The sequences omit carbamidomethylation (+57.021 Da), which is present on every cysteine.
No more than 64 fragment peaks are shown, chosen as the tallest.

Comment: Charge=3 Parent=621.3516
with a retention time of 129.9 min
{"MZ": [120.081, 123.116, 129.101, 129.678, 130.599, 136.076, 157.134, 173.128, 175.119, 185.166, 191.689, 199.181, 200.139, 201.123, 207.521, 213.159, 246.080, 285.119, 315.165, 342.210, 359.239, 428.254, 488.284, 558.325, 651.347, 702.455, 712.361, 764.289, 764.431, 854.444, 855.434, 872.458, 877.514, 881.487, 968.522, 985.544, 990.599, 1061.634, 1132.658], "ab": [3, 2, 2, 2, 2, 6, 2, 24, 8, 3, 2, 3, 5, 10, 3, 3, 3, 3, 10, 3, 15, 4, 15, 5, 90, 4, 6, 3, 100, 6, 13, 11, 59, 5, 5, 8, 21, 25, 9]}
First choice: SLNLSNTAALLIYEALR (confidence 0.99)
Chemical formula: C83H140N22O26
Monoisotopic mass: 1861.0309 Da
Precursor error: +1.1 ppm
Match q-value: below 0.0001
Protein's organism: Staphylococcus aureus
Precursor neutral mass: 1861.033 Da
Order taken from the database: S1-L2, S5-T7, A15-L16
Fragment matches: {"175.119": "y(1)", "359.239": "y(3)", "488.284": "y(4)", "651.347": "y(5)", "764.431": "y(6)", "877.514": "y(7)", "990.599": "y(8)", "1061.634": "y(9)", "1132.658": "y(10)", "201.123": "b(2)", "315.165": "b(3)", "428.254": "b(4)", "872.458": "b(9)", "985.544": "b(10)", "342.210": "y(3)-NH3", "558.325": "y(10)-NH3^2", "712.361": "b(7)-H2O", "854.444": "b(9)-H2O", "855.434": "b(9)-NH3", "173.128": "a(2)", "136.076": "Y immonium"}

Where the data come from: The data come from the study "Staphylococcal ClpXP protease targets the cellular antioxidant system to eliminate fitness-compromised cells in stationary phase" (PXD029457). The analysed material came from Staphylococcus aureus. The sample was digested using trypsin. Acquired on Orbitrap Fusion Lumos.